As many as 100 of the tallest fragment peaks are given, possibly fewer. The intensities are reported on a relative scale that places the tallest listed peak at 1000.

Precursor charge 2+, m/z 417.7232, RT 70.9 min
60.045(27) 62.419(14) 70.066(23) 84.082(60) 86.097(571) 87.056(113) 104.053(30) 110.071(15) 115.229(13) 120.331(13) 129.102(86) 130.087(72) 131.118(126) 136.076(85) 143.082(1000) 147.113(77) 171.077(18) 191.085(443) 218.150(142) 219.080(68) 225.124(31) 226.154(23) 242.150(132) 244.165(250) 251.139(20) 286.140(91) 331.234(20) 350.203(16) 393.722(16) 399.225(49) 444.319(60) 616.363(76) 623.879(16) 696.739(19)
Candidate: SMGDLLAK
P(correct): 99%
Modifications: none
Calculated monoisotopic mass: 833.4317 Da
Intensity explained: 49%
Bond coverage: 5 of 7
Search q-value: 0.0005
Neutral mass: 833.432 Da
Order not fixed by the main ion series: S1-M2, G3-D4
Peak annotations: {"a(1)": 60.05, "imm(K-NH3)": 84.08, "imm(L/I)": 86.10, "imm(M)": 104.05, "y(1)-H2O": 129.10, "y(1)-NH3": 130.09, "y(1)": 147.11, "a(2)": 191.09, "y(2)": 218.15, "b(2)": 219.08, "internal GDL": 286.14, "y(3)": 331.23, "internal GDLL": 399.23, "y(4)": 444.32, "y(6)": 616.36}

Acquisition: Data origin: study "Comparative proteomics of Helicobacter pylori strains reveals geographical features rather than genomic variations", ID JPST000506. The sample: organism: Helicobacter pylori. The peptides result from digestion with trypsin.